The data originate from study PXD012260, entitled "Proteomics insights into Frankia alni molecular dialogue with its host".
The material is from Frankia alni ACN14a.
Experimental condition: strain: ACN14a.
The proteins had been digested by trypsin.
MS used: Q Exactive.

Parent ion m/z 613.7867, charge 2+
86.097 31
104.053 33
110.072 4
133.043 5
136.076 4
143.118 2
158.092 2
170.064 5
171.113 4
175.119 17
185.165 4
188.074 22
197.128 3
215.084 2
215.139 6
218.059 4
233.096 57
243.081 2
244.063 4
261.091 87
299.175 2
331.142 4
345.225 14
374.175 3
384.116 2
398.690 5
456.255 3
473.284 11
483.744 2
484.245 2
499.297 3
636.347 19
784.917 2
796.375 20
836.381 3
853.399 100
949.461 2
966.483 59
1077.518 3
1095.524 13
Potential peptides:
1) MEIGC(+57.02)YQGLR (99%)
Mods: carbamidomethylation on C5 | Chemical formula: C51H83N15O16S2 | Theoretical neutral mass: 1225.5584 Da | Precursor mass error: +0.4 ppm | Bonds covered: 8 of 9 | Precursor neutral mass: 1225.559 Da | Stretches of unproven order: G8-L9
Matched peaks: Imm-L/I = 86.097 | Imm-M = 104.053 | Imm-C(cam) = 133.043 | Imm-Y = 136.076 | IG-CO internal = 143.118 | y1-NH3 = 158.092 | IG internal = 171.113 | y1 = 175.119 | GC(+57.02) internal = 218.059 | a2 = 233.096 | b2-H2O = 243.081 | b2 = 261.091 | IGC(+57.02) internal = 331.142 | y3 = 345.225 | b3 = 374.175 | y6++ = 398.690 | y4-NH3 = 456.255 | y4 = 473.284 | y8++ = 483.744 | y8++ isotope = 484.245 | y5 = 636.347 | y6 = 796.375 | y7 = 853.399 | y8-NH3 = 949.461 | y8 = 966.483 | y9-H2O = 1077.518 | y9 = 1095.524